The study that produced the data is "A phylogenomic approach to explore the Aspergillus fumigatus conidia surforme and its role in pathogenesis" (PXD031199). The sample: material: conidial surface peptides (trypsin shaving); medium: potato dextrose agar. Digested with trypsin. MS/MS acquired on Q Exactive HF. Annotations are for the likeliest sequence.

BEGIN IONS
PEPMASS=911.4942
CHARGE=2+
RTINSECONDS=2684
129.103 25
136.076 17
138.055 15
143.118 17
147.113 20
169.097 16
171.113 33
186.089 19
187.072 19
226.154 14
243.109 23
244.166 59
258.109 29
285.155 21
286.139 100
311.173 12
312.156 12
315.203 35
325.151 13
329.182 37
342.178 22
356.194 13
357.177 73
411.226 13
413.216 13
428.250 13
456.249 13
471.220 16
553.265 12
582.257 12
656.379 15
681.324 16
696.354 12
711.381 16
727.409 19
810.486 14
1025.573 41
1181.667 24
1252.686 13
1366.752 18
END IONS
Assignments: 147.11 [y1 +K]; 244.17 [y2 +P]; 315.20 [y3 +A]; 656.38 [y6 +NQV]; 727.41 [y7 +A]; 1025.57 [y10 +LGQ]; 1181.67 [y12 +GV]; 1366.75 [y14 +NA]; 171.11 [b2 +VA]; 286.14 [b3 +D]; 357.18 [b4 +A]; 456.25 [b5 +V]; 129.10 [y1-H2O]; 226.15 [y2-H2O]; 553.27 [b6-NH3]; 681.32 [b8-NH3]; 143.12 [a2]; 329.18 [a4]; 428.25 [a5]; 169.10 [int(AP)]; 186.09 [int(NA)]; 187.07 [int(AD)]; 243.11 [int(NQ)]; 258.11 [int(ADA)]; 285.16 [int(AVN)]; 342.18 [int(NQV)]; 356.19 [int(AVNA)]; 413.22 [int(ANQV)]
Putative peptide: VADAVNAGVLGQANQVAPK (secure)
PTMs: none; Monoisotopic mass: 1820.9745 Da; Intensity explained: 82%; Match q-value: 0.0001